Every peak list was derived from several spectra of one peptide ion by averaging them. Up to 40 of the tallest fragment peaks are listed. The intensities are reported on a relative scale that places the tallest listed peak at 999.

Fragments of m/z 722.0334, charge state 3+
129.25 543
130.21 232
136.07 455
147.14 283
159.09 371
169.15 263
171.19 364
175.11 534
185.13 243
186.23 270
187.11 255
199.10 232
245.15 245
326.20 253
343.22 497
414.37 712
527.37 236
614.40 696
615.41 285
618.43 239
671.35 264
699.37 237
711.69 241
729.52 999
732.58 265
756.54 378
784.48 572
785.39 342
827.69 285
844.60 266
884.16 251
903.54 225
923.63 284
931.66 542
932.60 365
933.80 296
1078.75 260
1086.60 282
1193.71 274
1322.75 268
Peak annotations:
| m/z | ion |
|---|---|
| 175.11 | y1 +R |
| 343.22 | y3 +PA |
| 414.37 | y4 +A |
| 527.37 | y5 +L |
| 614.40 | y6 +S |
| 729.52 | y7 +D |
| 1086.60 | y10 +DEL |
| 159.09 | b2 +SA |
| 671.35 | b6 |
| 784.48 | b7 +I |
| 931.66 | b8 +F |
| 1078.75 | b9 +F |
| 1193.71 | b10 +D |
| 1322.75 | b11 +E |
| 326.20 | y3-17 |
| 615.41 | y6 iso1 |
| 785.39 | b7 iso1 |
| 932.60 | b8 iso1 |
Rank 1: SARPC(+57.02)VIFFDELDSLAPAR
Estimated probability: 0.99
Matched intensity: 55%
Backbone bonds with an ion: 13 of 18

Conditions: Origin (species): Zea mays. Fragmented by HCD. Fragment masses are of low resolution, good to about 0.5 m/z.